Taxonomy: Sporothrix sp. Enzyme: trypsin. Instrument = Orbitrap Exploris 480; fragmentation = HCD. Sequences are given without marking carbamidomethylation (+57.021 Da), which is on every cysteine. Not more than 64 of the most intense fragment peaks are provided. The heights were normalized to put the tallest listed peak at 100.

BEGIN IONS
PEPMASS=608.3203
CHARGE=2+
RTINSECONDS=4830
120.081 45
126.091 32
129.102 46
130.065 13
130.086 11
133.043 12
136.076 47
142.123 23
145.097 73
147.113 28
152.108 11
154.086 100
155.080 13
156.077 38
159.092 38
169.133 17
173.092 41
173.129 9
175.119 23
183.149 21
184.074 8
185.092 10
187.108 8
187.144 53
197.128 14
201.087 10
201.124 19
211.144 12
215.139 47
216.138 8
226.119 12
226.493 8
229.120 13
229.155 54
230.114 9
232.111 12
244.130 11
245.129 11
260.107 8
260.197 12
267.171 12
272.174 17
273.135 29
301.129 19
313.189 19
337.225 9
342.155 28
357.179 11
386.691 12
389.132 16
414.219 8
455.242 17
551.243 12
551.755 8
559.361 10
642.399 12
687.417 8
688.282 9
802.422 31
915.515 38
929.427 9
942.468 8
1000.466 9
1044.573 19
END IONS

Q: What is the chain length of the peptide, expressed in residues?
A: It has 10 residues.

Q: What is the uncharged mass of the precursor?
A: Mass (neutral) 1214.626 Da, computed as (m/z − 1.00728) × 2.

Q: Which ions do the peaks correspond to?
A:
* 175.119 = y1 +R
* 272.174 = y2 +P
* 642.399 = y6
* 802.422 = y7 +C
* 915.515 = y8 +L
* 301.129 = b2 +NW
* 414.219 = b3 +L
* 313.189 = y6-NH3++
* 273.135 = a2
* 133.043 = imm. C(cam)
* 159.092 = imm. W

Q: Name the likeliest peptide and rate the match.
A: NWLCSVAIPR [98%]